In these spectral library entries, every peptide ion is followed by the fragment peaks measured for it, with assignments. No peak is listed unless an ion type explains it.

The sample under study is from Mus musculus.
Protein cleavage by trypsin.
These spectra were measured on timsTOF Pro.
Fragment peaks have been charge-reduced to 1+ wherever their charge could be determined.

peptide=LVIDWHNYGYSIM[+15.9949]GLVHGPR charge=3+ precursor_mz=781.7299
m/z 329.192: 178 = y3
m/z 441.268: 104 = b4
m/z 466.250: 186 = y4
m/z 565.318: 343 = y5
m/z 735.423: 999 = y7
m/z 818.460: 215 = y8-CH4SO
m/z 882.457: 653 = y8
m/z 1018.577: 157 = y10-CH4SO
m/z 1082.569: 278 = y10
m/z 1302.659: 306 = y12
m/z 1515.767: 107 = y14-CH4SO
m/z 1716.825: 281 = y15
m/z 1902.903: 269 = y16
m/z 2017.930: 538 = y17
m/z 2067.021: 127 = y18-CH4SO
m/z 2113.002: 109 = y18-H2O
m/z 2131.010: 848 = y18
Probability: 99%